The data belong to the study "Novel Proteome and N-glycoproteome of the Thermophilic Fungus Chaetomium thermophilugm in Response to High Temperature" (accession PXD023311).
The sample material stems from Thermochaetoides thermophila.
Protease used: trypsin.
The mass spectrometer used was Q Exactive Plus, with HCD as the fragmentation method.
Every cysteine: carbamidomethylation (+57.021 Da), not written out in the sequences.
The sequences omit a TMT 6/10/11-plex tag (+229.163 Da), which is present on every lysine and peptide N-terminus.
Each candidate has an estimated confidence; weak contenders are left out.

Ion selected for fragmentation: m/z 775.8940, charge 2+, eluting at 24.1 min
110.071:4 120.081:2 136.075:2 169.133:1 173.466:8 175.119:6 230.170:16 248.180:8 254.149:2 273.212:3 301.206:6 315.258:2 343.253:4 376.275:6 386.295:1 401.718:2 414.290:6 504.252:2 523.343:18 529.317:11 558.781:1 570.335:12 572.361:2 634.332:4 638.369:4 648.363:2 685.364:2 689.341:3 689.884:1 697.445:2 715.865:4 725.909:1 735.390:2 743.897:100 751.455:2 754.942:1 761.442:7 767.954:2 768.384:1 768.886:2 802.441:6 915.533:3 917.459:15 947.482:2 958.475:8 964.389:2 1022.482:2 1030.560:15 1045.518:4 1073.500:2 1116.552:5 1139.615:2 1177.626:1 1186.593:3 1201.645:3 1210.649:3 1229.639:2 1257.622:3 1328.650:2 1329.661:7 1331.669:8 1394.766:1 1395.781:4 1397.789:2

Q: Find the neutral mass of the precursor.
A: Taking the proton mass 1.00728 off the m/z and then multiplying by 2 gives 1549.773 Da.

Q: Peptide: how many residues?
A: 11 residues.

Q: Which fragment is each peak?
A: y1 = 175.119, y5 = 634.332, y8 = 1022.482, b1 = 301.206, b2 = 414.290, b3 = 529.317, b4 = 689.341, b6 = 917.459, b7 = 1045.518, b8 = 1116.552, b9 = 1229.639, y5-CH4SO = 570.335, y6-CH4SO = 685.364, y8-CH4SO = 958.475, y9-CH4SO = 1073.500, y10-CH4SO = 1186.593, a1 = 273.212, a2 = 386.295, a9 = 1201.645, p-CH4SO^2+ = 743.897, cleaved tag = 230.170

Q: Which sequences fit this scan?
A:
#1 ALDCIDQAIM[+15.9949]R (prob. 99%)

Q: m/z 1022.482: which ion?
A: It is y8 at m/z 1022.482: the last 8 residues (CIDQAIMR), charge 1+.

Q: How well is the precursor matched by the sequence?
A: The theoretical value, m/z 775.8970, yields a relative error of -3.9 ppm.

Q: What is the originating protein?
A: Vesicular-fusion protein sec17-like protein (CTHT_0008760, G0S051, Chaetomium thermophilum), residues 95 to 105.

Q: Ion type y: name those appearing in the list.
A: y1, y5 and y8.